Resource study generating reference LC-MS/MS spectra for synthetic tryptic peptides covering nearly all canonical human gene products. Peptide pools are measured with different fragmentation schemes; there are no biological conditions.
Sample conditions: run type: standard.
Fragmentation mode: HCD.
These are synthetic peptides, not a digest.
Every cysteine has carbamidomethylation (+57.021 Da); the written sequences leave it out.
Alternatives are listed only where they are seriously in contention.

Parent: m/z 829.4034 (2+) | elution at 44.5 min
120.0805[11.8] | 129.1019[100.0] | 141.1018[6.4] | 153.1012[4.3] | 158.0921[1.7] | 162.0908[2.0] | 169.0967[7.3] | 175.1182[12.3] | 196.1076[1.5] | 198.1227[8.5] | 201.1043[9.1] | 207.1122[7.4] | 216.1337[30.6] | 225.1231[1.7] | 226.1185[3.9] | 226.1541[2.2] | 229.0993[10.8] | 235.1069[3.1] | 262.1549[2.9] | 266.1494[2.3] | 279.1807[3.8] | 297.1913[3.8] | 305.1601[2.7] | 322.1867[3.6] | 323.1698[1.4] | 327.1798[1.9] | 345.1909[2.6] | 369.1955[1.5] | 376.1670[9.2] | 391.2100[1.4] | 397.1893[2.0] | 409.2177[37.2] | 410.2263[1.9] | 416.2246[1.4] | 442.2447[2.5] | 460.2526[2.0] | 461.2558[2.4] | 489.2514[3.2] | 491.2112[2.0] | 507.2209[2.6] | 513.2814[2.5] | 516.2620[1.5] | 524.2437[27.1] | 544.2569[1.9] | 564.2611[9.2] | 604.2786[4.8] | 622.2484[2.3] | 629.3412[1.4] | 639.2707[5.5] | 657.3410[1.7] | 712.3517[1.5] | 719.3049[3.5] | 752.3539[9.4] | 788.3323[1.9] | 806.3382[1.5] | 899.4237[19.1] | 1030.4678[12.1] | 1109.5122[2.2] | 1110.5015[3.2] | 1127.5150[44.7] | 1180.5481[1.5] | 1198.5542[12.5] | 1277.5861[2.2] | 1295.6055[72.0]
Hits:
1) FSKPAPMFLDDSFR: 0.99
Modified residues: none
Chemical formula: C77H112N18O21S
Error: -2.9 ppm
Explained intensity: 75%
Bond coverage: 12 of 13
Precursor neutral mass: 1656.792 Da
Peak annotations:
120.0805[11.8] imm F | 129.1019[100.0] unknown | 141.1018[6.4] PA-CO internal | 153.1012[4.3] unknown | 158.0921[1.7] y1-NH3 | 162.0908[2.0] unknown | 169.0967[7.3] PA internal | 175.1182[12.3] y1 | 196.1076[1.5] unknown | 198.1227[8.5] SK-H2O internal | 201.1043[9.1] PM-CO internal | 207.1122[7.4] a2 | 216.1337[30.6] SK internal | 225.1231[1.7] unknown | 226.1185[3.9] unknown | 226.1541[2.2] KP internal | 229.0993[10.8] PM internal | 235.1069[3.1] b2 | 262.1549[2.9] unknown | 266.1494[2.3] PAP internal | 279.1807[3.8] unknown | 297.1913[3.8] KPA internal | 305.1601[2.7] y2-NH3 | 322.1867[3.6] y2 | 323.1698[1.4] unknown | 327.1798[1.9] unknown | 345.1909[2.6] b3-H2O | 369.1955[1.5] unknown | 376.1670[9.2] PMF internal | 391.2100[1.4] y3-H2O | 397.1893[2.0] PAPM internal | 409.2177[37.2] y3 | 410.2263[1.9] unknown | 416.2246[1.4] unknown | 442.2447[2.5] b4-H2O | 460.2526[2.0] b4 | 461.2558[2.4] unknown | 489.2514[3.2] PMFL internal | 491.2112[2.0] FLDD internal | 507.2209[2.6] y4-NH3 | 513.2814[2.5] b5-H2O | 516.2620[1.5] unknown | 524.2437[27.1] y4 | 544.2569[1.9] PAPMF internal | 564.2611[9.2] y9++ | 604.2786[4.8] PMFLD internal | 622.2484[2.3] y5-NH3 | 629.3412[1.4] unknown | 639.2707[5.5] y5 | 657.3410[1.7] PAPMFL internal | 712.3517[1.5] y12++ | 719.3049[3.5] PMFLDD internal | 752.3539[9.4] y6 | 788.3323[1.9] unknown | 806.3382[1.5] unknown | 899.4237[19.1] y7 | 1030.4678[12.1] y8 | 1109.5122[2.2] y9-H2O | 1110.5015[3.2] unknown | 1127.5150[44.7] y9 | 1180.5481[1.5] y10-H2O | 1198.5542[12.5] y10 | 1277.5861[2.2] y11-H2O | 1295.6055[72.0] y11